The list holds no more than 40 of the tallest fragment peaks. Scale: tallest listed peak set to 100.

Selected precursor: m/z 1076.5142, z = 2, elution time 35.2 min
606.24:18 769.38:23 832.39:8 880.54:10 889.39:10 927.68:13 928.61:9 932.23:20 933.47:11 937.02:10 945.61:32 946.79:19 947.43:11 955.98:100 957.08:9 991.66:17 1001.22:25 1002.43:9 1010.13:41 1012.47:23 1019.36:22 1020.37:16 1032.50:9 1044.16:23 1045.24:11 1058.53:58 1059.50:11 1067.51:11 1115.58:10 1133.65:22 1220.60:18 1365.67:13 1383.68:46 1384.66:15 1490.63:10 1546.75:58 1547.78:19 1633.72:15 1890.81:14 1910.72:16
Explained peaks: y6 606.24 | y7 769.38 | b17²⁺ 889.39 | y8 932.23 | y18²⁺ 955.98 | b19²⁺ 1010.13 | y9 1019.36 | precursor-H2O²⁺ 1067.51 | b11-H2O 1115.58 | b11 1133.65 | b12 1220.60 | b13-H2O 1365.67 | b13 1383.68 | b13 13C 1384.66 | y14 1490.63 | b14 1546.75 | b14 13C 1547.78 | b15 1633.72 | b18 1890.81 | y18 1910.72
Likeliest peptide: LQPVHSPSSSLSYYSSGLQD - 0.99
PTMs: none
Calculated mass: 2151.0120 Da
Mass error: +0.8 ppm
Matched intensity: 60%
Bond coverage: 10 of 19
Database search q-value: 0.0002
Cleavage: one end was not made by the enzyme
Order not shown by the fragments: L1-Q2, P3-S6, P7-L11, S16-G17

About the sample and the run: Acquisition details: instrument Orbitrap Fusion ETD, fragmentation CID. The fragment scans are low resolution (about ±0.5 m/z). The peptides are synthetic standards.